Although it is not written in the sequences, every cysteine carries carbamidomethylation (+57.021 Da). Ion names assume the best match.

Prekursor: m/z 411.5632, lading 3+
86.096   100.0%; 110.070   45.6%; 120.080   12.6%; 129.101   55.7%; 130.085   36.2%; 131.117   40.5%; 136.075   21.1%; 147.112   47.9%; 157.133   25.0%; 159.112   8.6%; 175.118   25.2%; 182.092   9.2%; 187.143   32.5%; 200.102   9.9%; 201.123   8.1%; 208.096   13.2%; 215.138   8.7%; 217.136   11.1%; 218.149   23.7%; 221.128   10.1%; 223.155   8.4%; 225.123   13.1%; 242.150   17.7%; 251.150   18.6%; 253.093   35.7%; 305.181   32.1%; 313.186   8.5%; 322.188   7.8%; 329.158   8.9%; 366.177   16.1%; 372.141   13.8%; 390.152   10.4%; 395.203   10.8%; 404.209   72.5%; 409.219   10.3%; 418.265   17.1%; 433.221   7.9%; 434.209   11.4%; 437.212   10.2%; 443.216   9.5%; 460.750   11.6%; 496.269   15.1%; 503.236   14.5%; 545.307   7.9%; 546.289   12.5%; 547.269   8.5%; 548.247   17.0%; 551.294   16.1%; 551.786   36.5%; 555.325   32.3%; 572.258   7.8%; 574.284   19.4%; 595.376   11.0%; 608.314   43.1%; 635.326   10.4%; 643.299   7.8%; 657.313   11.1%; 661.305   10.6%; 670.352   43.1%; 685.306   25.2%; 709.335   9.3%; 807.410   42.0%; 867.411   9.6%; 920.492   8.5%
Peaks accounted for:
m/z 147.112: y1
m/z 218.149: y2
m/z 305.181: y3
m/z 418.265: y4
m/z 555.325: y5
m/z 670.352: y6
m/z 807.410: y7
m/z 404.209: y7(2+)
m/z 920.492: y8
m/z 460.750: y8(2+)
m/z 496.269: y9(2+)
m/z 242.150: b2
m/z 313.186: b3
m/z 129.101: y1-H2O
m/z 130.085: y1-NH3
m/z 201.123: y2-NH3
m/z 395.203: y7-H2O(2+)
m/z 551.294: y10-H2O(2+)
m/z 551.786: y10-NH3(2+)
m/z 225.123: b2-NH3
m/z 200.102: internal-QA
m/z 223.155: internal-IH-CO
m/z 251.150: internal-IH
m/z 253.093: internal-HD
m/z 322.188: internal-AIH
m/z 366.177: internal-IHD
m/z 390.152: internal-HDH
m/z 409.219: internal-HLSA
m/z 437.212: internal-AIHD
m/z 503.236: internal-IHDH
m/z 86.096: immonium L/I
m/z 110.070: immonium H
Likeliest peptide: LQAIHDHLSAK (almost certain, 99%)
Monoisotopic mass: 1231.6673 Da | Explained intensity: 64% | Bonds covered: 9 of 10 | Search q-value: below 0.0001 | Protein: Uncharacterized protein (TGME49_202760, S8F641) | Position in protein: 6-16 | Species: Toxoplasma gondii | Precursor neutral mass: 1231.668 Da

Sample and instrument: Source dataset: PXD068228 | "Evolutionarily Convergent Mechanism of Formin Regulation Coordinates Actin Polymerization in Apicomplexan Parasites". Species of origin: Toxoplasma gondii ME49. Experimental condition: strain: ME49; extract: in-gel tryptic digest. Digested with trypsin. The spectra were recorded on Orbitrap Eclipse.